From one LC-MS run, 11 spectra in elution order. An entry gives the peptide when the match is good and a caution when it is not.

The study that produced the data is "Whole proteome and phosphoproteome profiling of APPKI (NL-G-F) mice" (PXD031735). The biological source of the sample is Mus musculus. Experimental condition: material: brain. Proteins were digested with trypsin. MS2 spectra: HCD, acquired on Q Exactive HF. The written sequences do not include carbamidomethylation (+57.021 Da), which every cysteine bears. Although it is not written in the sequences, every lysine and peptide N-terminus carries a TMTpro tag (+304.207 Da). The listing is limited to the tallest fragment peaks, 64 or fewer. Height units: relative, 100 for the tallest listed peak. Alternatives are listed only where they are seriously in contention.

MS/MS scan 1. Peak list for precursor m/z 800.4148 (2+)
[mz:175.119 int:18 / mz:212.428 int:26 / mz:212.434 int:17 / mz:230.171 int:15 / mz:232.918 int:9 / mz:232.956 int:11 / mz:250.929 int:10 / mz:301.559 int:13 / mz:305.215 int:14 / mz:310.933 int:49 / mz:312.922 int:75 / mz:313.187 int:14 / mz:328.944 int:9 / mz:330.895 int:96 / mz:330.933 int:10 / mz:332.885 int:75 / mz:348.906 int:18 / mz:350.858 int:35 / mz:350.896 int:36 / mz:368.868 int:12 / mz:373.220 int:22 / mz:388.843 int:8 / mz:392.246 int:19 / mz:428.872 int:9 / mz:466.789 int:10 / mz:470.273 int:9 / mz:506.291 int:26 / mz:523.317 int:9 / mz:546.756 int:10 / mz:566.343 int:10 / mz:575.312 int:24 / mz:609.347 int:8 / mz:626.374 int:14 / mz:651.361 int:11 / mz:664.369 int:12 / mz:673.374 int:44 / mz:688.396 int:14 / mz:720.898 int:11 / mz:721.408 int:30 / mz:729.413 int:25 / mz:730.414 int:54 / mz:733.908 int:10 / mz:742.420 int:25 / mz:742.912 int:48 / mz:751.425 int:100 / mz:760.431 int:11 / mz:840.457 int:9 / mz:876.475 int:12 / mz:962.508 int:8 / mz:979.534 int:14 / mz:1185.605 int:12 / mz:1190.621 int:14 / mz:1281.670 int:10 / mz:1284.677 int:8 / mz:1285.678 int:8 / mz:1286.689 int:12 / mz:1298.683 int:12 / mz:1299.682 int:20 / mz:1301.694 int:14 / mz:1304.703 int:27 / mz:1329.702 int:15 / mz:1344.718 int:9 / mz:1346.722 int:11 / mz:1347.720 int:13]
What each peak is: y1 = 175.12 | y3 = 373.22 | y5 = 626.37 | b1 = 392.25 | b2 = 506.29 | y5-NH3 = 609.35 | b3-H2O = 575.31 | b4-H2O = 688.40 | b6-H3PO4 = 876.48 | b10-H3PO4++ = 664.37 | prec-H3PO4++ = 751.43 | cleaved tag = 305.22
Proposed sequence: SNSLST[Phospho]PRPTR (0.45) / SNS[Phospho]LSTPRPTR (0.35) / SNSLS[Phospho]TPRPTR (0.15)
Organism: Mus musculus

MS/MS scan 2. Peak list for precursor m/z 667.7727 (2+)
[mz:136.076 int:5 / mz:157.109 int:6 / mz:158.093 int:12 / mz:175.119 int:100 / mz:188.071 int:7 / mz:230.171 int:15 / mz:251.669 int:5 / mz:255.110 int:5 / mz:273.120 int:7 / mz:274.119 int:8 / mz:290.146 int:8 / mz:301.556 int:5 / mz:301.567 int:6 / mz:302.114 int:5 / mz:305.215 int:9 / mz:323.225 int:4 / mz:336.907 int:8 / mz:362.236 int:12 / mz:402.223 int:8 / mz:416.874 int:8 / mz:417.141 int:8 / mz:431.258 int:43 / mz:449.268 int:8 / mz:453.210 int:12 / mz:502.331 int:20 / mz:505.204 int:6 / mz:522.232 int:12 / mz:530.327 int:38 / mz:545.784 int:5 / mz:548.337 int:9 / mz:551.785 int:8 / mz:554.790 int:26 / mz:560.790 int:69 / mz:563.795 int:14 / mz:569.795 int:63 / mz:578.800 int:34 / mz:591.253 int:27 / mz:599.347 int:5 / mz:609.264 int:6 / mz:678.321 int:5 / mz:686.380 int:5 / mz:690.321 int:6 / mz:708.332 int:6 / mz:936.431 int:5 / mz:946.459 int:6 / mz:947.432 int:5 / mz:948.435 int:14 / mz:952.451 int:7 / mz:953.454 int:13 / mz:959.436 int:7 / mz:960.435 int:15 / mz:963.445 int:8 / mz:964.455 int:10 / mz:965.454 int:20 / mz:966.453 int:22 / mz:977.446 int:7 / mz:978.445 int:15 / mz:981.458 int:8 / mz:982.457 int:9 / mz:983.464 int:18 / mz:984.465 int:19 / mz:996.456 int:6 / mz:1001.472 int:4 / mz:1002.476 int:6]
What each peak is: y1 = 175.12 | y2 = 290.15 | y3 = 453.21 | b1 = 362.24 | y1-H2O = 157.11 | y1-NH3 = 158.09 | y2-NH3 = 273.12 | y4-H3PO4 = 522.23 | y5-H3PO4 = 609.26 | y6-H3PO4 = 708.33 | b2-H3PO4 = 431.26 | b3-H3PO4 = 530.33 | b6-H3PO4 = 947.43 | immonium Y = 136.08 | cleaved tag = 305.22
Proposed sequence: GS[Phospho]VSS[Phospho]YDR (0.95)
Elemental formula: C43[13C]7H82N12[15N]2O24P2 | Backbone bonds with an ion: 4 of 7 | Organism: Mus musculus

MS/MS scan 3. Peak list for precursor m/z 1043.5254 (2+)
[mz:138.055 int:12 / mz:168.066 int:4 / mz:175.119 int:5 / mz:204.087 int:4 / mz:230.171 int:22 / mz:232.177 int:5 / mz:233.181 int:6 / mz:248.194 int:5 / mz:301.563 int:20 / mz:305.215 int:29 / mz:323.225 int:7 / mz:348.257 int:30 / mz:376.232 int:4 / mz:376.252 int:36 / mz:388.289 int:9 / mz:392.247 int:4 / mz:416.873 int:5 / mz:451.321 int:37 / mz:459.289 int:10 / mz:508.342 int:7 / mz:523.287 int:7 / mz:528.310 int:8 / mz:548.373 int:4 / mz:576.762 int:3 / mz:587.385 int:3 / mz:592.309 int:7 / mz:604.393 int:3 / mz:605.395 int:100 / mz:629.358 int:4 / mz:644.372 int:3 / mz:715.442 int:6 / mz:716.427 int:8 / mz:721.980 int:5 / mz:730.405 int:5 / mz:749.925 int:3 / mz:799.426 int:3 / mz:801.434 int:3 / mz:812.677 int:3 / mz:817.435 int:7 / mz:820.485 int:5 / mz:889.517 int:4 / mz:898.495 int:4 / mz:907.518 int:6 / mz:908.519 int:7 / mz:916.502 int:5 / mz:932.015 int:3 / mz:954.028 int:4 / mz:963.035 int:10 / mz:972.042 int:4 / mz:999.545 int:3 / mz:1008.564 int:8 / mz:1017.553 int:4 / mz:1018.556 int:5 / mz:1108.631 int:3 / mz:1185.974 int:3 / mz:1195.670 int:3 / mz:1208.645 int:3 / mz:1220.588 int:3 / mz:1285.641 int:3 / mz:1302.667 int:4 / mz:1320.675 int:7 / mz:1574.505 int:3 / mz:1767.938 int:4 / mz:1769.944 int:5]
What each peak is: y1 = 451.32 | y2 = 508.34 | y3 = 605.40 | y5 = 820.49 | y6 = 907.52 | y7 = 1008.56 | b1 = 376.25 | b2 = 523.29 | y3-H2O = 587.39 | y4-H2O = 715.44 | y4-NH3 = 716.43 | b2-CH4SO = 459.29 | b3-H3PO4 = 592.31 | a1 = 348.26 | cleaved tag = 305.22
Proposed sequence: AM[Oxidation]S[Phospho]TTSVTSSQPGK (0.65) / AM[Oxidation]ST[Phospho]TSVTSSQPGK (0.15) / AM[Oxidation]STT[Phospho]SVTSSQPGK (0.10) / AM[Oxidation]STTS[Phospho]VTSSQPGK (0.10)
Organism: Mus musculus

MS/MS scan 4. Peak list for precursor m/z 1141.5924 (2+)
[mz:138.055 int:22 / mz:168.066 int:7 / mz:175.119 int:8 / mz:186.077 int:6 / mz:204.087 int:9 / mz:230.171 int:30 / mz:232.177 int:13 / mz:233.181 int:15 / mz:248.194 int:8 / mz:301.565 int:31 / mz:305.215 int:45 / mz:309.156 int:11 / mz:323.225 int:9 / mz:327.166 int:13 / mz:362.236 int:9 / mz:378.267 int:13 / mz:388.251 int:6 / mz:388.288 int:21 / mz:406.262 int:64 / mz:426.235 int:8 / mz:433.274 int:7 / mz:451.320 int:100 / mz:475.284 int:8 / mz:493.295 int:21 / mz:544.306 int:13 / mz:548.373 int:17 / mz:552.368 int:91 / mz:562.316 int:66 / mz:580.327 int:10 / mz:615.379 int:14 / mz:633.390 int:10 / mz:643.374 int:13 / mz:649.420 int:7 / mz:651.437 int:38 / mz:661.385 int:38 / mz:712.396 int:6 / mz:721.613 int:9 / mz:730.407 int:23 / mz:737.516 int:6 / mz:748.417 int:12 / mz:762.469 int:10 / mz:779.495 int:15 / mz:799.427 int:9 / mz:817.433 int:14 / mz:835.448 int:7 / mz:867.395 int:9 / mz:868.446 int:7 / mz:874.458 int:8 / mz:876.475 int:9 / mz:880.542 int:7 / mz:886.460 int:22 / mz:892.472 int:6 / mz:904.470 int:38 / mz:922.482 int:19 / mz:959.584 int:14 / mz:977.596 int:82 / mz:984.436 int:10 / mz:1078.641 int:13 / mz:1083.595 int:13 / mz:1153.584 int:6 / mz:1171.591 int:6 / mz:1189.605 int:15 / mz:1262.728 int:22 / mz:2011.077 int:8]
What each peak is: y1 = 451.32 | y2 = 552.37 | y3 = 651.44 | y4 = 779.50 | y5 = 880.54 | y6 = 977.60 | y7 = 1078.64 | y9 = 1262.73 | b1 = 406.26 | b2 = 493.30 | b3 = 580.33 | y4-NH3 = 762.47 | y6-H2O = 959.58 | b2-H2O = 475.28 | b3-H2O = 562.32 | b4-H2O = 661.39 | b5-H3PO4 = 748.42 | b6-H3PO4 = 835.45 | b7-H3PO4 = 922.48 | a1 = 378.27 | internal PTQ-H2O = 309.16 | internal PTQ = 327.17 | internal PTQV = 426.24 | cleaved tag = 305.22
Proposed sequence: TSSVS[Phospho]SSPSTPTQVTK (0.45) / TSSVSSS[Phospho]PSTPTQVTK (0.25) / TSSVSS[Phospho]SPSTPTQVTK (0.15) / TSS[Phospho]VSSSPSTPTQVTK (0.10)
Organism: Mus musculus

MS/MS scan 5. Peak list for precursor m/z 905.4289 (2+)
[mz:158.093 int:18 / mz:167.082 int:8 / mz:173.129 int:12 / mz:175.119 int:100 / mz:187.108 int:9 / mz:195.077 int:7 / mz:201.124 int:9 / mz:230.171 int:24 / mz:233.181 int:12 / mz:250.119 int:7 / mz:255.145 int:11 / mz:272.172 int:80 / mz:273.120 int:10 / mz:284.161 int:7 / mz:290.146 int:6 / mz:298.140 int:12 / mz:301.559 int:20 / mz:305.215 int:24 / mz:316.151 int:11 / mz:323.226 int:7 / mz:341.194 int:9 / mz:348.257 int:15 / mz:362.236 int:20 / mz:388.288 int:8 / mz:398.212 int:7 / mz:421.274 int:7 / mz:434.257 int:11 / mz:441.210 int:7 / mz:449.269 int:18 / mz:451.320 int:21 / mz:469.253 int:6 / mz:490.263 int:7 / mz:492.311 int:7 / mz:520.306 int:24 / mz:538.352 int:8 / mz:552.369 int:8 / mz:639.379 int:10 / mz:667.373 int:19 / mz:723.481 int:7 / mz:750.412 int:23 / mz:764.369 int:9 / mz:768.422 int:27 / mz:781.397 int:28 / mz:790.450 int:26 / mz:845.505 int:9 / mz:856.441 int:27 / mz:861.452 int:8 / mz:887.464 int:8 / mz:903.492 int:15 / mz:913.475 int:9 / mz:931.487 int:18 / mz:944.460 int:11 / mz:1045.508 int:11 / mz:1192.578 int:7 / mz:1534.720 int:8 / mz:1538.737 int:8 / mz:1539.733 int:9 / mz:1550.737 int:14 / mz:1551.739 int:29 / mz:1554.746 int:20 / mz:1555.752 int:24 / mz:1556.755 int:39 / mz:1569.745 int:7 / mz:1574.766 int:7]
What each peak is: y1 = 175.12 | y2 = 272.17 | b1 = 362.24 | b2 = 449.27 | b3 = 520.31 | b4 = 667.37 | b5 = 768.42 | b6 = 931.49 | y1-NH3 = 158.09 | y2-NH3 = 255.15 | y3-H3PO4 = 341.19 | y4-H3PO4 = 469.25 | y7-H3PO4 = 781.40 | y8-H3PO4 = 944.46 | y9-H3PO4 = 1045.51 | y10-H3PO4 = 1192.58 | b5-H2O = 750.41 | b6-H2O = 913.48 | a2 = 421.27 | a3 = 492.31 | a4 = 639.38 | a6 = 903.49 | prec-H3PO4++ = 856.44 | internal PSQQ = 441.21 | cleaved tag = 305.22
Proposed sequence: GSAFTYPSQQS[Phospho]PR (0.99)
Elemental formula: C70[13C]7H118N19[15N]2O27P | Backbone bonds with an ion: 8 of 12 | Organism: Mus musculus

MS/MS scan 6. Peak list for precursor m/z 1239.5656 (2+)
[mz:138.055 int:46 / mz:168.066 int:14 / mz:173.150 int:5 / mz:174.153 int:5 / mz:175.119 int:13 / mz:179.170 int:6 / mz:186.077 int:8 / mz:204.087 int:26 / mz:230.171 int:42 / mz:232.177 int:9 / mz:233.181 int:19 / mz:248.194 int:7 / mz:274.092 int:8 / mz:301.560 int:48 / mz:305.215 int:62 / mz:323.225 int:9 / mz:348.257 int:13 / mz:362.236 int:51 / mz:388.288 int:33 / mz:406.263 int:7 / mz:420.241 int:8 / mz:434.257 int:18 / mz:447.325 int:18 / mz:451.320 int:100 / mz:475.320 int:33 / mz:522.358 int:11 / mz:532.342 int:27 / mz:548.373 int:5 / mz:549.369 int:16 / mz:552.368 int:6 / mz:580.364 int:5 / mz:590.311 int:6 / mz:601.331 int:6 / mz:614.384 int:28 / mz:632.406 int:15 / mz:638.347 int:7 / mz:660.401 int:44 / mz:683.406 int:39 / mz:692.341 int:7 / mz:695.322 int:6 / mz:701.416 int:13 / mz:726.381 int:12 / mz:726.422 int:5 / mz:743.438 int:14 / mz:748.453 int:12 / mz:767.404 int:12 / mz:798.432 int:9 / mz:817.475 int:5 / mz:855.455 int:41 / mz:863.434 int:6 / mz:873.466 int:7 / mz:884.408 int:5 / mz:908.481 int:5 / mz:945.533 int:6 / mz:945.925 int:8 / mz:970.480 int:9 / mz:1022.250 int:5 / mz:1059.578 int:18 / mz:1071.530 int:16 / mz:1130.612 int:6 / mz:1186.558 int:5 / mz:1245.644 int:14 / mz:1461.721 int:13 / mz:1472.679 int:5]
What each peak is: y1 = 451.32 | y2 = 614.38 | b1 = 362.24 | b2 = 475.32 | b3 = 532.34 | b4 = 660.40 | b6 = 908.48 | y3-H3PO4 = 683.41 | y4-H3PO4 = 798.43 | y5-H3PO4 = 855.46 | y6-H3PO4 = 970.48 | y7-H3PO4 = 1071.53 | y8-H3PO4 = 1186.56 | y11-H3PO4 = 1472.68 | b5-CH4SO = 743.44 | b7-CH4SO = 945.53 | b8-CH4SO = 1059.58 | b9-CH4SO = 1130.61 | b10-CH4SO = 1245.64 | b12-CH4SO = 1461.72 | a2 = 447.33 | a4 = 632.41 | cleaved tag = 305.22
Proposed sequence: GLGQM[Oxidation]TTNADTDGDS[Phospho]YK (0.80) / GLGQM[Oxidation]TTNADT[Phospho]DGDSYK (0.10)
Organism: Mus musculus

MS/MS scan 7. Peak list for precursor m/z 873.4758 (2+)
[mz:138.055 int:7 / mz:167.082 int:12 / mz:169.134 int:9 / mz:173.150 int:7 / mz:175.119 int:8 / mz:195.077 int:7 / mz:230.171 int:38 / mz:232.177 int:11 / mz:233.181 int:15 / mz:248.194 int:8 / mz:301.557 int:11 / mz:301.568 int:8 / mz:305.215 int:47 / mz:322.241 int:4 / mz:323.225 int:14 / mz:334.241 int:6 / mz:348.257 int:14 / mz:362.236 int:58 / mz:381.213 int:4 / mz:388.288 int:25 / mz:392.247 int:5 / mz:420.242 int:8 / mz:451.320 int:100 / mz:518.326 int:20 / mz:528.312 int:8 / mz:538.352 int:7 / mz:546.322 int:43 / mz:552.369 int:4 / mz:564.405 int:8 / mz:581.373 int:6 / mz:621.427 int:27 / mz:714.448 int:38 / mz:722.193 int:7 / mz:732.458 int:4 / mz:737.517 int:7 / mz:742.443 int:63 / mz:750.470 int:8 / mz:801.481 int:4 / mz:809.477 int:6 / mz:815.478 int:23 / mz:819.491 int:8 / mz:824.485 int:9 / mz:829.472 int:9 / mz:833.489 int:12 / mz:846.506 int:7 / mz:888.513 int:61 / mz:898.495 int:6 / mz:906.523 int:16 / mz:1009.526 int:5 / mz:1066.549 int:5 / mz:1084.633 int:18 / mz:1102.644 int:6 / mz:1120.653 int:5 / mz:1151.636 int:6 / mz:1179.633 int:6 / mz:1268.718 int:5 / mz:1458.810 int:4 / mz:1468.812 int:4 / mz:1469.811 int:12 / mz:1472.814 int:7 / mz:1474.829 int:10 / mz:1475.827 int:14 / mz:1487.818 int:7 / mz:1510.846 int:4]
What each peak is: y1 = 451.32 | y2 = 564.41 | y3 = 621.43 | y4 = 750.47 | b1 = 362.24 | b3 = 546.32 | b5 = 742.44 | b6 = 829.47 | y4-H2O = 732.46 | y5-H3PO4 = 819.49 | y6-H3PO4 = 906.52 | y8-H3PO4 = 1102.64 | b3-H2O = 528.31 | b7-H3PO4 = 898.50 | a1 = 334.24 | a3 = 518.33 | a5 = 714.45 | a6 = 801.48 | prec-H3PO4++ = 824.49 | internal PSPV = 381.21 | cleaved tag = 305.22
Proposed sequence: GPSPVSS[Phospho]EGIK (0.98)
Elemental formula: C61[13C]14H127N14[15N]4O26P | Backbone bonds with an ion: 8 of 10 | Organism: Mus musculus

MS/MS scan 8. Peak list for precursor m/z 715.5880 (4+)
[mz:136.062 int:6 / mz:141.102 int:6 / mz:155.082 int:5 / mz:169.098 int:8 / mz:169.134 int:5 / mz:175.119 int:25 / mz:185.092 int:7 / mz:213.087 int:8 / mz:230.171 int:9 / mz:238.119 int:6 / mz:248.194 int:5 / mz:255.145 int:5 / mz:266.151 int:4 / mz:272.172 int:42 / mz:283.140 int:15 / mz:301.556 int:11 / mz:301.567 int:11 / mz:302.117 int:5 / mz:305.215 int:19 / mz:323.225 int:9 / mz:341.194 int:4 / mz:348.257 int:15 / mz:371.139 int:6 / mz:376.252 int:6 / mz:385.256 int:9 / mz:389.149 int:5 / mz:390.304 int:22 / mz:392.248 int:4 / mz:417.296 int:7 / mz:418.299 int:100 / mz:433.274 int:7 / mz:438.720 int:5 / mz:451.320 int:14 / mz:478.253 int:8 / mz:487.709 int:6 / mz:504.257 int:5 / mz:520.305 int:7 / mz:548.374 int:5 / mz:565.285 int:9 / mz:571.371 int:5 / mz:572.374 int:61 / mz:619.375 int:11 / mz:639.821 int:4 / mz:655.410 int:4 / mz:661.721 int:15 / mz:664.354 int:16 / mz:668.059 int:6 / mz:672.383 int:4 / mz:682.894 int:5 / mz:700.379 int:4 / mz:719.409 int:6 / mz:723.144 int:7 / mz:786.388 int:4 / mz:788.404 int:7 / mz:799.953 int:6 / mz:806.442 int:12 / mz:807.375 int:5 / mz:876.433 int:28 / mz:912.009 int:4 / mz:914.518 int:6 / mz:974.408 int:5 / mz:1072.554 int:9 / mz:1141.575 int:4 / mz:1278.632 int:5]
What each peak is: y1 = 175.12 | y2 = 272.17 | y8 = 974.41 | y8++ = 487.71 | b1 = 418.30 | b3 = 572.37 | b4 = 719.41 | b5 = 806.44 | y2-NH3 = 255.15 | y3-H3PO4 = 341.19 | y4-H3PO4 = 478.25 | y5-H3PO4 = 565.29 | y6-H3PO4 = 664.35 | y8-H3PO4 = 876.43 | y8-H3PO4++ = 438.72 | y10-H3PO4 = 1072.55 | b4-CH4SO = 655.41 | a1 = 390.30 | internal PA-CO = 141.10 | internal PG = 155.08 | internal PA = 169.10 | internal SP = 185.09 | internal PD = 213.09 | internal PAN = 283.14 | internal PGM[Oxidation] = 302.12 | internal PGM[Oxidation]S = 389.15 | cleaved tag = 305.22
Proposed sequence: LPGM[Oxidation]SPANPSLHS[Phospho]PVPDVSHS[Phospho]PR (0.90)
Elemental formula: C111[13C]7H190N32[15N]2O42P2S | Backbone bonds with an ion: 7 of 22 | Organism: Mus musculus

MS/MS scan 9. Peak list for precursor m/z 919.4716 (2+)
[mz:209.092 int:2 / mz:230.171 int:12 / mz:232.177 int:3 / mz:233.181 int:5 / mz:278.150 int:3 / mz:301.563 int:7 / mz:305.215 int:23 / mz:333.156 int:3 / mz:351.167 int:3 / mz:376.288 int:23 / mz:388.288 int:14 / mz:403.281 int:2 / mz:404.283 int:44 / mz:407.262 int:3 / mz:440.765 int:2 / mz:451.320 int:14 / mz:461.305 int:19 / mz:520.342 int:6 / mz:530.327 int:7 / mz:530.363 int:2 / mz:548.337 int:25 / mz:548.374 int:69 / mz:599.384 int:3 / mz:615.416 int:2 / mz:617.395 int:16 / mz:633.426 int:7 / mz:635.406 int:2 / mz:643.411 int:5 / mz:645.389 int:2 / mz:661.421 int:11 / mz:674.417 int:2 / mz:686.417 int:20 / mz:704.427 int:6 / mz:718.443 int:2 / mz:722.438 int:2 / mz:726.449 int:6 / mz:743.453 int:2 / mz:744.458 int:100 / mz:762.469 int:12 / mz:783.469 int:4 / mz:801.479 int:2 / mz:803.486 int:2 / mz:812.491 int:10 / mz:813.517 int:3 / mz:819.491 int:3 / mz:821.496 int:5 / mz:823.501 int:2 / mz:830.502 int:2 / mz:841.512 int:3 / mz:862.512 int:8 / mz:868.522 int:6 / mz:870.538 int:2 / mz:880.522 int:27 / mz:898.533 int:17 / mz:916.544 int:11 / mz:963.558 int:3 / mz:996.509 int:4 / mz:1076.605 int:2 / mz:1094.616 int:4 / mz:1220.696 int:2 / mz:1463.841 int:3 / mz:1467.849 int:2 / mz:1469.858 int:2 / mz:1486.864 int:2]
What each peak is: y1 = 451.32 | y2 = 548.37 | y6 = 996.51 | b1 = 404.28 | b2 = 461.31 | b3 = 548.34 | b4 = 661.42 | y2-H2O = 530.36 | y3-H3PO4 = 617.40 | y4-H3PO4 = 704.43 | y5-H3PO4 = 801.48 | y6-H3PO4 = 898.53 | b3-H2O = 530.33 | b4-H2O = 643.41 | b5-H3PO4 = 744.46 | b6-H3PO4 = 841.51 | a1 = 376.29 | a3 = 520.34 | a4 = 633.43 | cleaved tag = 305.22
Proposed sequence: VGSLT[Phospho]PPSS[Phospho]PK (0.65) / VGSLT[Phospho]PPS[Phospho]SPK (0.35)
Organism: Mus musculus

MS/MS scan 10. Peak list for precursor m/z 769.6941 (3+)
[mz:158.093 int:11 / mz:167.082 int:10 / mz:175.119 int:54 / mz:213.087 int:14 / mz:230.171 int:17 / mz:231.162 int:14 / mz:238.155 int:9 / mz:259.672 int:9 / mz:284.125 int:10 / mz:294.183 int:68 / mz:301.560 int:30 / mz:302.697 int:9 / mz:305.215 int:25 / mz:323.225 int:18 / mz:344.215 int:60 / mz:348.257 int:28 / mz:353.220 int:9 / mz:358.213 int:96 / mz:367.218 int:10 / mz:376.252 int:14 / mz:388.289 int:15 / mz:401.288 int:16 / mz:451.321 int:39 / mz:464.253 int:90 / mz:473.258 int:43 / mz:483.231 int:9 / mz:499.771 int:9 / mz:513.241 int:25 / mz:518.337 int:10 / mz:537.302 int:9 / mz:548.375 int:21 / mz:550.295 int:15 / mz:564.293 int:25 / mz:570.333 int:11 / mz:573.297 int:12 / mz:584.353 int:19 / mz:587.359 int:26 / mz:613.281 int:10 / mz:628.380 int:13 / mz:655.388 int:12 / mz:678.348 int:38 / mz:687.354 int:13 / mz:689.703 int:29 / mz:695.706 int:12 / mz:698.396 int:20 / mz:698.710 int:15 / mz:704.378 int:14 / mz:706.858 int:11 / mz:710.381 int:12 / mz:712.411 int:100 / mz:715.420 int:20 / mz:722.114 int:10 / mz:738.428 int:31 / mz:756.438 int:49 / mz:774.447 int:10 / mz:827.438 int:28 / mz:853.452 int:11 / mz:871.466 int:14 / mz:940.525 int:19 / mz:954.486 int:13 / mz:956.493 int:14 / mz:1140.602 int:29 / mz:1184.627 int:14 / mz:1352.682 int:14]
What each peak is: y1 = 175.12 | y3 = 401.29 | b1++ = 231.16 | b2 = 518.34 | b2++ = 259.67 | b6++ = 513.24 | b8++ = 613.28 | y1-NH3 = 158.09 | y6-H3PO4 = 628.38 | y8-H3PO4 = 756.44 | y9-H3PO4 = 871.47 | y12-H3PO4 = 1184.63 | b3-H3PO4 = 587.36 | b3-H3PO4++ = 294.18 | b4-H3PO4 = 715.42 | b4-H3PO4++ = 358.21 | b6-H3PO4++ = 464.25 | b7-H3PO4++ = 499.77 | b8-H3PO4++ = 564.29 | b10-H3PO4++ = 678.35 | b11-H3PO4++ = 706.86 | internal PD = 213.09 | internal PDA = 284.13 | cleaved tag = 305.22
Proposed sequence: RGS[Phospho]QPDAELDGAGTS[Phospho]LLR (0.80) / RGS[Phospho]QPDAELDGAGT[Phospho]SLLR (0.15)
Organism: Mus musculus

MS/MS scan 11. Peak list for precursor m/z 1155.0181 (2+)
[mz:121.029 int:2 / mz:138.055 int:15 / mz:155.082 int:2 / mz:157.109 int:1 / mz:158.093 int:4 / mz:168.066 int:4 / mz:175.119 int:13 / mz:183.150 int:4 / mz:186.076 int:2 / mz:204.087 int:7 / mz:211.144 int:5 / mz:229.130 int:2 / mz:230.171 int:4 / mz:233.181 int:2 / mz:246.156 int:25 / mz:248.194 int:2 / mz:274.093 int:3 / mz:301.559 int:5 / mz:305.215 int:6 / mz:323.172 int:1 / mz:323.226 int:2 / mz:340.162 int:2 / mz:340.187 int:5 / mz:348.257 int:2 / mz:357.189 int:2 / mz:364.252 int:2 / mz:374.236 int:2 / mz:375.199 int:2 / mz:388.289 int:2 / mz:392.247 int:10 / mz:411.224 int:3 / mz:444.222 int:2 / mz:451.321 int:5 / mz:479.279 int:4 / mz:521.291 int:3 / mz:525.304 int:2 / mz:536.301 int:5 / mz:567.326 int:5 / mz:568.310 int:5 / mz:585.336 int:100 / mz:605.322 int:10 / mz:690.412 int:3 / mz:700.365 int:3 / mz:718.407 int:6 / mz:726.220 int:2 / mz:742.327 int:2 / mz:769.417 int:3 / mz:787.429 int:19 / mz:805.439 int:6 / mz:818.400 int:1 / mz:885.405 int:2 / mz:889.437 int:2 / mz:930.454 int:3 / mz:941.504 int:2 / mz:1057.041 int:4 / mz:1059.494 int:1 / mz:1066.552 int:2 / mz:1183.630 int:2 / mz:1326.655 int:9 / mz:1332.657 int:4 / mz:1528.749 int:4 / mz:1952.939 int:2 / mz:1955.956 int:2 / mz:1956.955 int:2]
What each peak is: y1 = 175.12 | y2 = 246.16 | y3 = 375.20 | y5 = 585.34 | y6 = 700.37 | y8 = 930.45 | y9 = 1059.49 | y12 = 1326.66 | b1 = 392.25 | b2 = 479.28 | b3 = 536.30 | y1-H2O = 157.11 | y1-NH3 = 158.09 | y2-NH3 = 229.13 | y3-H2O = 357.19 | y5-H2O = 567.33 | y5-NH3 = 568.31 | b4-H3PO4 = 605.32 | b5-H3PO4 = 718.41 | b6-H3PO4 = 885.41 | a1 = 364.25 | internal PG = 155.08 | internal PL-CO = 183.15 | internal PL = 211.14 | internal PLE = 340.19 | internal PLEA = 411.22 | cleaved tag = 305.22
Proposed sequence: SSGS[Phospho]LS[Phospho]PGLETEDPLEAR (0.99)
Elemental formula: C84[13C]7H152N22[15N]2O41P2 | Backbone bonds with an ion: 11 of 17 | Organism: Mus musculus